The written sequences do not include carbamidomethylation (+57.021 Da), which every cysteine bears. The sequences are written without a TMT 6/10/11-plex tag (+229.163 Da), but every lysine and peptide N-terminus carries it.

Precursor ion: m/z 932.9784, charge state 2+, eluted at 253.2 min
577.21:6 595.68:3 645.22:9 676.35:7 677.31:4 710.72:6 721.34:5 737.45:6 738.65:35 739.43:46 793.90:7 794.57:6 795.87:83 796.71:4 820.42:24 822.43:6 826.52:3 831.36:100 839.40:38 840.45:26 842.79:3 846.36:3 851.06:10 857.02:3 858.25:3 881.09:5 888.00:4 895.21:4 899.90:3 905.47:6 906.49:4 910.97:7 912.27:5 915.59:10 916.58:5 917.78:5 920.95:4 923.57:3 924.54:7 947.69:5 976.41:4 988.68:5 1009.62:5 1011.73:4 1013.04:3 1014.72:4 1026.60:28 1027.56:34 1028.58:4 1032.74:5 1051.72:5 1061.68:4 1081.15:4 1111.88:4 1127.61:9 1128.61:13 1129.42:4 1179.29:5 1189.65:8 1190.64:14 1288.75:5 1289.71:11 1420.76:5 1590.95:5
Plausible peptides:
#1 MYDVTPPGVVMGLAW (0.70)
Matched peaks: {"577.21": "y5", "676.35": "y6", "1026.60": "y10", "1127.61": "y11", "839.40": "b5", "1189.65": "b9", "1288.75": "b10", "677.31": "y6 isotope", "840.45": "b5 isotope"}

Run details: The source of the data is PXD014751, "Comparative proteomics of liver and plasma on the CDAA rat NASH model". This one is from Rattus norvegicus. Sample conditions: strain: Han Wistar (RjHan:WI); time: 12 weeks on diet; diet: CDAA and CSAA animals mixed in one TMT plex. Proteins were proteolysed with trypsin. Setup: Orbitrap Fusion Lumos, CID. Fragment tolerance: 0.5 m/z.